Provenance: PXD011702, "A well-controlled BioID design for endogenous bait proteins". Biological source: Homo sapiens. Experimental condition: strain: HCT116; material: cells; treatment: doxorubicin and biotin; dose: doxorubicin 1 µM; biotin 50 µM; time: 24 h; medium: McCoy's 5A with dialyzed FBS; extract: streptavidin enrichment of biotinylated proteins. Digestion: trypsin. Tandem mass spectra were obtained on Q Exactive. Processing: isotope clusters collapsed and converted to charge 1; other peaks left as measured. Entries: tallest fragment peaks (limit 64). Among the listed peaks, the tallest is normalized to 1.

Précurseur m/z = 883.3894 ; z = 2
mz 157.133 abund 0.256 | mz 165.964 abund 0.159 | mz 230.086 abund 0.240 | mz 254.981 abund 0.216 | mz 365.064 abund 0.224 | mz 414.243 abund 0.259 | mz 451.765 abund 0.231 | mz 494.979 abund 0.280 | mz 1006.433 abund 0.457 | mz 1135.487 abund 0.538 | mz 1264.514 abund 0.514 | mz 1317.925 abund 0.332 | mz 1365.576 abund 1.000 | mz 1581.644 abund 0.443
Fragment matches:
1006.43 → y9
1135.49 → y10 +E
1264.51 → y11 +E
1365.58 → y12 +T
1581.64 → y14 +SE
157.13 → a2
Peptide call: AISETEENSDELSGER
Chance of being right: 90%
Backbone bonds with an ion: 5 of 15
Species: Homo sapiens
Measured neutral mass: 1764.764 Da
Order not fixed by the main ion series: A1-I2, S3-E4, N8-R16